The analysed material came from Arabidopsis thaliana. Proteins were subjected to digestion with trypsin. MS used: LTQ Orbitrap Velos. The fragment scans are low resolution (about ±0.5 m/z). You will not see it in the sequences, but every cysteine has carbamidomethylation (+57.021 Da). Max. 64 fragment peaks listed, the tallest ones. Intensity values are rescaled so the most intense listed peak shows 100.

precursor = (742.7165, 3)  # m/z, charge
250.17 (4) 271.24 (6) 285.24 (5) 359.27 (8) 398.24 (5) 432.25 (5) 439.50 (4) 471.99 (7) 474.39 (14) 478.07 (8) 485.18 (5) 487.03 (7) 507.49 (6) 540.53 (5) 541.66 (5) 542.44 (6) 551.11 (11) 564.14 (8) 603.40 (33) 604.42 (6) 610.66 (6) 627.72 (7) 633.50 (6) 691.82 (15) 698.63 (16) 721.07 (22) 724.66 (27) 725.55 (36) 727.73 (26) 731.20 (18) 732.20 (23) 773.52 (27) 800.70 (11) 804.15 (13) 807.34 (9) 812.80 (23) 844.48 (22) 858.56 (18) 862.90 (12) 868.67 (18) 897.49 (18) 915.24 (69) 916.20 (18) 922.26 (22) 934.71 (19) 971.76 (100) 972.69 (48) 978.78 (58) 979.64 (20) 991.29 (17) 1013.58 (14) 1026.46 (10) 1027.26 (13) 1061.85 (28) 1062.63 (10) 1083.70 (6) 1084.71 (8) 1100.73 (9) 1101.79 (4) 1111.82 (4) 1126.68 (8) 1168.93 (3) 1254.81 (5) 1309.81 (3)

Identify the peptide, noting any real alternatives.
NKLNDLEDALQQAK[Acetyl]EDLAR, probability 0.90

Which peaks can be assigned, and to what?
[(359.27, "y3"), (471.99, "b8^2"), (474.39, "y4"), (487.03, "y8^2"), (507.49, "b9^2"), (551.11, "y9^2"), (564.14, "b10^2"), (603.40, "y5"), (604.42, "y5 isotope"), (698.63, "b6"), (727.73, "b13^2"), (773.52, "y6"), (812.80, "b14^2 or y14-H2O^2"), (844.48, "y7"), (934.71, "b16^2"), (991.29, "b17^2"), (1013.58, "b9"), (1026.46, "b18^2"), (1083.70, "y9-NH3"), (1100.73, "y9"), (1101.79, "y9 isotope"), (1126.68, "b10"), (1254.81, "b11")]

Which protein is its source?
Keratin, type II cytoskeletal 1 (KRT1, P04264, Homo sapiens), residues 442 to 460.

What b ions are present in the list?
b6, b8, b9, b10, b11, b13, b16, b17 and b18.

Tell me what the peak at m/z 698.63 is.
m/z 698.63 is assigned as b6, that is, the first 6 residues (NKLNDL), charge 1+.